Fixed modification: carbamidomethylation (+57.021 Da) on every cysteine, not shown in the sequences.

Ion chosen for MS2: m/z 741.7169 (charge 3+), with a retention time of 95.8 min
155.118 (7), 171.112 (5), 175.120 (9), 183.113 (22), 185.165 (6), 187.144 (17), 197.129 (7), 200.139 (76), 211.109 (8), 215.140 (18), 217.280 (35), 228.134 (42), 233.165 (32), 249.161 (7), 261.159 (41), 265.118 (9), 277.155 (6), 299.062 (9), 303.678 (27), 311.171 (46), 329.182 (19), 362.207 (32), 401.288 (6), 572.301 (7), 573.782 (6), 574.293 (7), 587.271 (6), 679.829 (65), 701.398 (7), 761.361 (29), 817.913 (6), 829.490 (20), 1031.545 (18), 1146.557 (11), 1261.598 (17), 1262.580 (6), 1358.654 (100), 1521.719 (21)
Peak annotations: 175.12 = y_1+ +R | 401.29 = y_3+ +LL | 701.40 = y_6+ +NGE | 829.49 = y_7+ +K | 1031.55 = y_9+ +SD | 1146.56 = y_10+ +D | 573.78 = y_10++ | 1261.60 = y_11+ +D | 1358.65 = y_12+ +P | 679.83 = y_12++ | 1521.72 = y_13+ +Y | 761.36 = y_13++ | 817.91 = y_14++ +L | 228.13 = b_2+ +NL | 329.18 = b_3+ +T | 211.11 = b_2-NH3+ | 311.17 = b_3-H2O+ | 572.30 = b_5-NH3+ | 1262.58 = b_11-NH3+ | 200.14 = a_2+ | 187.14 = int(LT-CO) | 197.13 = int(LT-H2O) | 215.14 = int(LT) | 233.17 = int(LF-CO) | 249.16 = int(LY-CO) | 261.16 = int(LF) | 277.16 = int(LY) | 362.21 = int(TLF)
Proposed peptide: NLTLFLYPDDSDKNGELLR (prob. 99%)
Precursor error: +3.1 ppm
Share of listed intensity explained: 84%
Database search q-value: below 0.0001
Source protein: Alpha-1,4 glucan phosphorylase (glgP, A0AAX1K2T9)
Residues: 222-240
Species: Streptococcus mutans
Neutral mass: 2222.129 Da
Residues whose order the peaks leave open: N1-L2, L4-F5, S11-D12, N14-E16

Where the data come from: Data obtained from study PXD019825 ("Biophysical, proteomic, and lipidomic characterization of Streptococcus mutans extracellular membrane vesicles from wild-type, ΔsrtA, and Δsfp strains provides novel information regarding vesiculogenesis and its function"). The sample under study is from Streptococcus mutans serotype C. The digesting enzyme was trypsin. Instrument | Q Exactive HF.